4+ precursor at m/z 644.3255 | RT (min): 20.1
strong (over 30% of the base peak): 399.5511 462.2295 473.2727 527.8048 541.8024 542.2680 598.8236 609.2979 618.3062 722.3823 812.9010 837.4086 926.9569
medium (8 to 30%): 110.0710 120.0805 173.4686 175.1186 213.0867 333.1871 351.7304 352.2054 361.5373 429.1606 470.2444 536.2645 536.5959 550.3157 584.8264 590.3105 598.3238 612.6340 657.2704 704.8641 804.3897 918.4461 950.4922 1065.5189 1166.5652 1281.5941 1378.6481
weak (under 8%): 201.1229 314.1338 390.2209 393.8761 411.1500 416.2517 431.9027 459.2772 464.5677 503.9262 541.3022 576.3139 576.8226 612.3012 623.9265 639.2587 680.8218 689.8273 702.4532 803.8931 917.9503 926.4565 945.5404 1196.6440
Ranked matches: {"(+229.16)-K(+229.16)DENHNPDTDLDLFESAR": "99%"}
Chemical formula: C104[13C]8H174N28[15N]2O39 | Precursor mass error: -1.3 ppm | Matched intensity: 81% | Cleavages seen: 15 of 17 | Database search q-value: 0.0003 | Order taken from the database: K1-D2, S16-A17
Peak labels: 598.8236 (b6++), 609.2979 (y5+), 837.4086 (y7+), 541.8024 (b5++), 722.3823 (y6+), 399.5511 (b6+++), 812.9010 (b10++), 462.2295 (y4+), 542.2680 (b10+++), 473.2727 (b4++), 926.9569 (b12++), 618.3062 (b12+++), 950.4922 (y8+), 470.2444 (b8+++), 1166.5652 (y10+), 333.1871 (y3+), 1065.5189 (y9+), 429.1606 (int PDTD), 704.8641 (b8++), 1378.6481 (y12+), 361.5373 (b5+++), 918.4461 (b12-NH3++), 110.0710 (imm H), 804.3897 (b10-NH3++), 120.0805 (imm F), 590.3105 (b6-NH3++), 657.2704 (int PDTDLD), 175.1186 (y1+), 213.0867 (int PD), 1281.5941 (y11+), 351.7304 (b2++), 945.5404 (b4+), 431.9027 (b7+++), 917.9503 (b12-H2O++), 1196.6440 (b6+), 702.4532 (b2+), 680.8218 (y12-H2O++), 803.8931 (b10-H2O++), 416.2517 (b3++), 314.1338 (int PDT), 689.8273 (y12++), 503.9262 (b9+++)

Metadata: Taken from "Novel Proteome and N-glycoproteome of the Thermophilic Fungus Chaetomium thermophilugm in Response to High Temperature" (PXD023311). Origin (species): Thermochaetoides thermophila. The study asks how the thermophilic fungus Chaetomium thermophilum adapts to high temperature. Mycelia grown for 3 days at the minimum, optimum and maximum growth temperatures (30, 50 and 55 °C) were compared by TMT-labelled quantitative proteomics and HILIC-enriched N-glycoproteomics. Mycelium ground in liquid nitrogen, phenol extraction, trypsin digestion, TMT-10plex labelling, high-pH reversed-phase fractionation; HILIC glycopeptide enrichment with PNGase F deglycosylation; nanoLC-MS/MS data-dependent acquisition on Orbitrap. Sample details: strain: CGMCC 3.17990; material: mycelium; medium: CCM medium; time: 3 days growth; temperature: 30, 50 and 55 °C mixed in one TMT set; fraction: 4. Protein cleavage by trypsin. Measured on Q Exactive Plus (HCD).